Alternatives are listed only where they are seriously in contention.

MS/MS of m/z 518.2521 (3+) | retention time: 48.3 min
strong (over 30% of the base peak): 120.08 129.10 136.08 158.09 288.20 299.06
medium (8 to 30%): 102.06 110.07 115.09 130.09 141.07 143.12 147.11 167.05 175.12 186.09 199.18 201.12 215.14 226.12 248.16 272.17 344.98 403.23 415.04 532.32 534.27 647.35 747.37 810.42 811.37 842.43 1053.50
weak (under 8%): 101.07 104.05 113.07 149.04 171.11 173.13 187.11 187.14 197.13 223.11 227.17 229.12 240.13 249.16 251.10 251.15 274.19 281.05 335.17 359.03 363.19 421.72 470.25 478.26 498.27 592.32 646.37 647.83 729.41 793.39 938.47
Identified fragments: y1 (175.12) | y2 (288.20) | y3 (403.23) | y4 (534.27) | y5 (647.35) | y6 (810.42) | y7 (938.47) | y8 (1053.50) | b2 (186.09) | y6-NH3 (793.39) | a2 (158.09) | imm Q (101.07) | imm E (102.06) | imm M (104.05) | imm Y (136.08)
Peptide matches:
* NAGEKDQYLMDLR - 99%
Share of listed intensity explained: 39%; Cleavages seen: 9 of 12; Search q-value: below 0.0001; Observed mass: 1551.734 Da; Order not shown by the fragments: N1-A2, G3-K5

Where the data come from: Sample organism: Drosophila melanogaster. Protease used: trypsin. The instrument in this experiment was Q Exactive; ions were fragmented by HCD.